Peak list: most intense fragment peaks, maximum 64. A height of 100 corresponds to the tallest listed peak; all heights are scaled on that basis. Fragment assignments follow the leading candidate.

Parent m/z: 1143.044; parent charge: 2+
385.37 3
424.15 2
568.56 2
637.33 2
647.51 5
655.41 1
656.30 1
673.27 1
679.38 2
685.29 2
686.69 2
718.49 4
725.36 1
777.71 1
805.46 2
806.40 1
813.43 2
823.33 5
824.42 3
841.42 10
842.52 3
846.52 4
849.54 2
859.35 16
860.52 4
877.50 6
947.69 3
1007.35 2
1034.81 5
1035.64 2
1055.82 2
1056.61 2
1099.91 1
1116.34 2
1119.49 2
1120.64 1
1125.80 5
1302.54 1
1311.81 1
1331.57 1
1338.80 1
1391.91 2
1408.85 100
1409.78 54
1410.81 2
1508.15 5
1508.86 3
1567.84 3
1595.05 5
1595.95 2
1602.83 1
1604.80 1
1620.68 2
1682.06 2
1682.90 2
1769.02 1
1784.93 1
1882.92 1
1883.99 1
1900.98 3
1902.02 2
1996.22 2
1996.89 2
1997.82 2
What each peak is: 647.51: y5, 718.49: y6 +A, 846.52: y8 +GA, 947.69: y9 +T, 1034.81: y10 +S, 1408.85: y13 +PYN, 1508.15: y14 +V, 1595.05: y15 +S, 1682.06: y16 +S, 841.42: y16^2, 877.50: b12, 1567.84: b19, 1900.98: b22 +AYV, 1391.91: y13-NH3, 859.35: b12-H2O, 1119.49: b14-H2O, 849.54: a12, 860.52: b12-H2O M+1, 1035.64: y10 M+1, 1120.64: b14-H2O M+1, 1409.78: y13 M+1, 1595.95: y15 M+1, 1682.90: y16 M+1, 1902.02: b22 M+1
Best hit: SSGGGGGGSSSVPYNSTGAAYVIPR (confidence 0.99)
Modified residues: none
Calculated monoisotopic mass: 2284.0720 Da
Intensity explained: 76%
Bonds covered: 10 of 24
Protein match: Uncharacterized protein (SAMN02745229_02035, A0A1M5Z7X2)
Position in protein: 59-83
Observed mass: 2284.073 Da
Residues the ladder does not order: S1-S9, P13-N15, G18-A19, Y21-V22, I23-R25

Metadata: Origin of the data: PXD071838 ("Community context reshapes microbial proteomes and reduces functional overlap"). Digestion protease: trypsin. The spectra were recorded with CID fragmentation. Low-resolution MS/MS; allow 0.5 m/z on fragment masses.